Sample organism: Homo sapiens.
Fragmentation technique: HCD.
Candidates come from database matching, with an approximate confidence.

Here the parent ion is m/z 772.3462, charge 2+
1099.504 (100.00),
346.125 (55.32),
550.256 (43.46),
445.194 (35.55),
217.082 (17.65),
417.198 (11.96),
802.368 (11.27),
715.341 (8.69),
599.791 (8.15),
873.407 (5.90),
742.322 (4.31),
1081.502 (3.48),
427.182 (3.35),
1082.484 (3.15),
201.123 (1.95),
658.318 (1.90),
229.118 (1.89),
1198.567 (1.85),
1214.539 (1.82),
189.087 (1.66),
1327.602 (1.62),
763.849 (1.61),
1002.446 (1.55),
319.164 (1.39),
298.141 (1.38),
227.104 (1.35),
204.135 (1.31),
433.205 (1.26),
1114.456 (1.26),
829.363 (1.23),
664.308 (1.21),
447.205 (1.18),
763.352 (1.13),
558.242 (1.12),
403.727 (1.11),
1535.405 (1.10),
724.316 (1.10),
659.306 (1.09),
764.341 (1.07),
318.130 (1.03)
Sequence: SEEVPEASGPQNDGK
Conf.: high
Modified residues: none | Chemical formula: C62H98N18O28 | Precursor error: -1.3 ppm | Bonds covered: 11 of 14 | Species: Homo sapiens | Precursor neutral mass: 1542.678 Da | Order taken from the database: S1-E2, P10-Q11, G14-K15
Annotated peaks:
1099.504: y_11
346.125: b_3
550.256: y_11 2+
445.194: b_4
217.082: b_2
417.198: a_4
802.368: y_8
715.341: y_7
599.791: y_12 2+
873.407: y_9
742.322: b_7
1081.502: y_11-H2O
427.182: b_4-H2O
1082.484: y_11-NH3
201.123: EV-CO internal
658.318: y_6
229.118: EV internal
1198.567: y_12
189.087: a_2
1327.602: y_13
763.849: precursor-H2O 2+ iso1
1002.446: y_10
319.164: y_3
298.141: PEA internal
227.104: PE internal
204.135: y_2
433.205: y_4
829.363: b_8
664.308: y_13 2+
763.352: precursor-H2O 2+
724.316: b_7-H2O
318.130: a_3